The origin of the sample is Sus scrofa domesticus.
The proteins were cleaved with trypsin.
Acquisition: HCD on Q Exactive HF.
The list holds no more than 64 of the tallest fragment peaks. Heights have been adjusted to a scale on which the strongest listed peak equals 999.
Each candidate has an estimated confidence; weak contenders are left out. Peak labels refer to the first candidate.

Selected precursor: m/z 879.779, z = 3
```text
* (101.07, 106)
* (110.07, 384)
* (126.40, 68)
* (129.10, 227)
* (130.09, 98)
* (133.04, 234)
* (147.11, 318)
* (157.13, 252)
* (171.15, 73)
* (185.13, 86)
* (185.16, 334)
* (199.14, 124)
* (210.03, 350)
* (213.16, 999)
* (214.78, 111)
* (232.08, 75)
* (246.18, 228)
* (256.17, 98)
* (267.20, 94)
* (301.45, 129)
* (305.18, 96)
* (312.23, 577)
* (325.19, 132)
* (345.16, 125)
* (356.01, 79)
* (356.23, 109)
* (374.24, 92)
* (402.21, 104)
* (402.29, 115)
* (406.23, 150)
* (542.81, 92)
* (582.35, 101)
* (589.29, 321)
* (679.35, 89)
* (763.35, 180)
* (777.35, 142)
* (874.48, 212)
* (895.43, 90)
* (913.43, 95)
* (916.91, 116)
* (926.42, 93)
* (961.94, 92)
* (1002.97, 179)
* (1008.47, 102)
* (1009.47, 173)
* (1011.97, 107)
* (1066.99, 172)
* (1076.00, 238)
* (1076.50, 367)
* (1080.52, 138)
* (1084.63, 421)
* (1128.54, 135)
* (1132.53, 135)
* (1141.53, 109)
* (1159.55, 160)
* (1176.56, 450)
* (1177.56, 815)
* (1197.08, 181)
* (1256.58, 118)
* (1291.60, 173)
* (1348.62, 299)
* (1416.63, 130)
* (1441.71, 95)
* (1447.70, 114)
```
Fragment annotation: 101.07: imm(Q), 110.07: imm(H), 129.10: y1-H2O, 130.09: y1-NH3, 133.04: imm(C(cam)), 147.11: y1, 157.13: a2, 185.13: b2, 246.18: y2, 345.16: b3, 356.23: y3-H2O, 374.24: y3, 542.81: y10++, 777.35: b13++, 1002.97: b18-H2O++, 1011.97: b18++, 1066.99: b19-H2O++, 1076.00: b19++, 1076.50: b19++ 13C, 1084.63: y10, 1128.54: b10, 1132.53: b20++, 1416.63: b12
Top hit: ALC(+57.02)AEADRLQQC(+57.02)HPLSATQIQVK
Estimated confidence: strong
Competing matches: nothing close
Monoisotopic mass: 2636.3163 Da
Bonds covered: 10 of 22
Measured neutral mass: 2636.315 Da
Residues the ladder does not order: A1-L2, A4-Q10, Q11-C12, P14-T18